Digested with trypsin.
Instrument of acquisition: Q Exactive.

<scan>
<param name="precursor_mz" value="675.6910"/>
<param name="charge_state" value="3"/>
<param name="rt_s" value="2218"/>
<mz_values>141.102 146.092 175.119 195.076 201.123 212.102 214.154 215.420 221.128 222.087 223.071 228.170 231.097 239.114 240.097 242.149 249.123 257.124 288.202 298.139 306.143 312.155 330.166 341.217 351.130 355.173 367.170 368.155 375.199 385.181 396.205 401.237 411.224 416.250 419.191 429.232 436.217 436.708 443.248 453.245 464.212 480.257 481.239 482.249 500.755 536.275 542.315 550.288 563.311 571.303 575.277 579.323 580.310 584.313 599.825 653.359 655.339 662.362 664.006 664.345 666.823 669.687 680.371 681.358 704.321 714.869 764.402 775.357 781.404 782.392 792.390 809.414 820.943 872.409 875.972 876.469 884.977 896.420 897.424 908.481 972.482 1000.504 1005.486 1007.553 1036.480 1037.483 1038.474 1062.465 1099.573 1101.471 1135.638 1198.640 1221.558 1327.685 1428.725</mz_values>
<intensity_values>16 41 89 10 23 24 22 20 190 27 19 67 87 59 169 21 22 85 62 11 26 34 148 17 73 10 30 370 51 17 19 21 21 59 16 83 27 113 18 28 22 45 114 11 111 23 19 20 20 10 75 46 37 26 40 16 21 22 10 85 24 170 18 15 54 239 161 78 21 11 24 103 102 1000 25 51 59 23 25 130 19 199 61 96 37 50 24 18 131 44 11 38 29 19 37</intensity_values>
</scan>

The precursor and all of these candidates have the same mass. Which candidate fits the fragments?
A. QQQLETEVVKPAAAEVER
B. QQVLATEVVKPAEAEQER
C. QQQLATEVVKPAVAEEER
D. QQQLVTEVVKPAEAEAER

D, sequence QQQLVTEVVKPAEAEAER.

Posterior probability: 99%
Assigned peaks: y1 at 175.119, y3 at 375.199, y5 at 575.277, y6 at 704.321, y7 at 775.357, y8 at 872.409, y8²⁺ at 436.708, y9 at 1000.504, y9²⁺ at 500.755, y10 at 1099.573, y10²⁺ at 550.288, y11 at 1198.640, y11²⁺ at 599.825, y12 at 1327.685, y12²⁺ at 664.345, y13 at 1428.725, y13²⁺ at 714.869, y14²⁺ at 764.402, y15²⁺ at 820.943, y16²⁺ at 884.977, b2 at 257.124, b3 at 385.181, y12-H2O²⁺ at 655.339, y16-H2O²⁺ at 875.972, y16-NH3²⁺ at 876.469, b2-H2O at 239.114, b2-NH3 at 240.097, b3-H2O at 367.170, b3-NH3 at 368.155, b4-H2O at 480.257, b4-NH3 at 481.239, b5-H2O at 579.323, b5-NH3 at 580.310, b6-H2O at 680.371, b6-NH3 at 681.358, b7-H2O at 809.414, b8-H2O at 908.481, b9-H2O at 1007.553, b10-H2O at 1135.638, p-H2O³⁺ at 669.687, internal VT at 201.123, internal QL-CO at 214.154, internal VK at 228.170, internal TE at 231.097, internal QL at 242.149, internal PAE at 298.139, internal VTE-H2O at 312.155, internal VTE at 330.166, internal QLV at 341.217, internal VTEV at 429.232, internal LVTE at 443.248